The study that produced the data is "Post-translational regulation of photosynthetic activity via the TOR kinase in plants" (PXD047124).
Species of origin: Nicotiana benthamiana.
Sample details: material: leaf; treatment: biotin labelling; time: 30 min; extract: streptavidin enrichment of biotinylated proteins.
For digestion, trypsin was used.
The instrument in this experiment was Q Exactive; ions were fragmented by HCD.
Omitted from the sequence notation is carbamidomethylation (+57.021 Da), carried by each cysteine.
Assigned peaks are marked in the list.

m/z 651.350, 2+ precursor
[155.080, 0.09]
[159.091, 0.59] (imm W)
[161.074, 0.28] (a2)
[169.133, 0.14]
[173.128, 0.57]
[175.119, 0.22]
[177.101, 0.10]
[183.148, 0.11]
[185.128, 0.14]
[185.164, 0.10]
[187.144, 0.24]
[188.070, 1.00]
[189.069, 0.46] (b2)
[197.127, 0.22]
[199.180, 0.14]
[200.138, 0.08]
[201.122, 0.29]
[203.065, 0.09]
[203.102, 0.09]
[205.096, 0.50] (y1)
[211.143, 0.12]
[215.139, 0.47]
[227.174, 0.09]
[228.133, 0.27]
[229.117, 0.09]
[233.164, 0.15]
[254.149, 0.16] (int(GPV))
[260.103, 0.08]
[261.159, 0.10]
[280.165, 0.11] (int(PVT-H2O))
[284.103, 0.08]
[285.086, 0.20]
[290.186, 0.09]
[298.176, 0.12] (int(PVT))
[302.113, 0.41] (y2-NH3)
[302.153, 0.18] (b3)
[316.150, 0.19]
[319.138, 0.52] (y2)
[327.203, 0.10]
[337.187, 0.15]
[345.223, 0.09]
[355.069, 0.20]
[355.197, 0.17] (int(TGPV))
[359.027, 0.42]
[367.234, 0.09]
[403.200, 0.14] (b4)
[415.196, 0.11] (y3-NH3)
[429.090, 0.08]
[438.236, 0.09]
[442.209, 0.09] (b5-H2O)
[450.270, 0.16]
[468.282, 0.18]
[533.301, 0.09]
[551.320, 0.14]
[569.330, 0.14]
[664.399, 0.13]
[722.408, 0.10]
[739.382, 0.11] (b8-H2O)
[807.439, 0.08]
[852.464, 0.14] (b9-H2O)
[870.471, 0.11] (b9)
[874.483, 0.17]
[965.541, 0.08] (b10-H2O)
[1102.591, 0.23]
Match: GMLTGPVTILNW
Conf.: 0.99
Mods: none
Formula: C60H96N14O16S
Monoisotopic mass: 1300.6849 Da
Bonds covered: 6 of 11
Specificity: one end was not made by the enzyme